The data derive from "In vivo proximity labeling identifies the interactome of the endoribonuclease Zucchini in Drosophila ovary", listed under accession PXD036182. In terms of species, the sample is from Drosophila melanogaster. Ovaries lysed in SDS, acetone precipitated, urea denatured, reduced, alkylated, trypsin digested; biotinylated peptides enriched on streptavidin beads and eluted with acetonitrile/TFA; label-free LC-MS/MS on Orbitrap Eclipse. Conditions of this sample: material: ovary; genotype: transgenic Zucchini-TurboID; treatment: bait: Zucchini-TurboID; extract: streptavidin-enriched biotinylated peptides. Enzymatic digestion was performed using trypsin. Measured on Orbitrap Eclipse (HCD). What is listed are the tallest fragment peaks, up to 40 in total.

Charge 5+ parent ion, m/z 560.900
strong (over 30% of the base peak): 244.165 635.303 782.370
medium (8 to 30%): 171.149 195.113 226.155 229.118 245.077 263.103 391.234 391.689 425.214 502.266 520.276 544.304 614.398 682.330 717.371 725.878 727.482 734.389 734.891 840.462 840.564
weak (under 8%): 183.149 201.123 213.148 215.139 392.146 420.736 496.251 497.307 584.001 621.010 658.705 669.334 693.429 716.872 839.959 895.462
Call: ENKAAWKAQYFIKVVELFDEFPK [0.90]
Molecular formula: C135H198N30O35
Intensity explained: 71%
Bond coverage: 8 of 22
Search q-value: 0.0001
Source protein: Large ribosomal subunit protein uL10 (RpLP0, P19889)
Residues: 4-26
Taxon: Drosophila melanogaster
Residues whose order the peaks leave open: E1-F11, K13-E16, P22-K23
Assigned peaks:
201.12	VE-CO internal
226.16	y2-H2O
229.12	VE internal
244.17	y2
245.08	DE internal
263.10	FD internal
391.23	y3
391.69	y6^2
392.15	FDE internal
425.21	b4-H2O
496.25	b5-H2O
502.27	y4-H2O
520.28	y4
635.30	y5
669.33	b11^2
682.33	b6-H2O
716.87	b12-H2O^2
717.37	b12-NH3^2
725.88	b12^2
782.37	y6
895.46	y7
Another precursor seems to contribute: SAKPIPVM(+15.99)ILGVLIGR, 3+, precursor 560.68. Ions: b5 497.31, y6 614.40, b7 693.43, y7 727.48, b8 840.46, y8 840.56